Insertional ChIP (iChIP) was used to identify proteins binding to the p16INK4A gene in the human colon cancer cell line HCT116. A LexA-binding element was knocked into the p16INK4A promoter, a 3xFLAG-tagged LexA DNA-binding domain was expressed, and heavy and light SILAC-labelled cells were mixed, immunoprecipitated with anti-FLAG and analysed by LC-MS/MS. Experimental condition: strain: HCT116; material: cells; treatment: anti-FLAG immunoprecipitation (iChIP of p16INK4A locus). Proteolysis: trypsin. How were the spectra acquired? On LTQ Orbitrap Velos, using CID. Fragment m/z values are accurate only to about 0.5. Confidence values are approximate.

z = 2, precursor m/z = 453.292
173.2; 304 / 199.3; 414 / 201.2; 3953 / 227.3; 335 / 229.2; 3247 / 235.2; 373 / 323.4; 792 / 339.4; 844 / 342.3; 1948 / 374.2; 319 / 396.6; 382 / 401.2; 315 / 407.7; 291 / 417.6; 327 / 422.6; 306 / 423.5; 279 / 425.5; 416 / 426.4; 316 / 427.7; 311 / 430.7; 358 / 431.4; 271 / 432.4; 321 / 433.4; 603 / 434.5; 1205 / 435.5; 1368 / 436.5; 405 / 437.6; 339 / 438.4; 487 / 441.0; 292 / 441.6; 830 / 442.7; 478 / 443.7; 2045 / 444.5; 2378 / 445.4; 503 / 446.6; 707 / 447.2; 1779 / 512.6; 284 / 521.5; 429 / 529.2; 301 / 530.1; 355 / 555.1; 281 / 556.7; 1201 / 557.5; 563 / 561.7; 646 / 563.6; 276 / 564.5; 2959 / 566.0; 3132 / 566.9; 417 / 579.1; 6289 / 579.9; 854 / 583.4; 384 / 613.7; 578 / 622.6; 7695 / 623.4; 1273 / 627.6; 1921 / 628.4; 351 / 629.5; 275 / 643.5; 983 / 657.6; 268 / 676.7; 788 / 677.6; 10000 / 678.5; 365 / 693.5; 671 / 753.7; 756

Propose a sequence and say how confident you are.
#1 DILLQGLK(+6.02) (confidence 0.85)

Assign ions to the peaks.
201.2 a(2), 229.2 b(2), 323.4 y(3), 339.4 y(6)²⁺, 342.3 b(3), 434.5 y(4)-NH3, 444.5 precursor-H2O²⁺, 564.5 y(5), 583.4 b(5), 677.6 y(6), 678.5 y(6) M+1, 753.7 b(7)

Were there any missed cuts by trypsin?
No missed sites.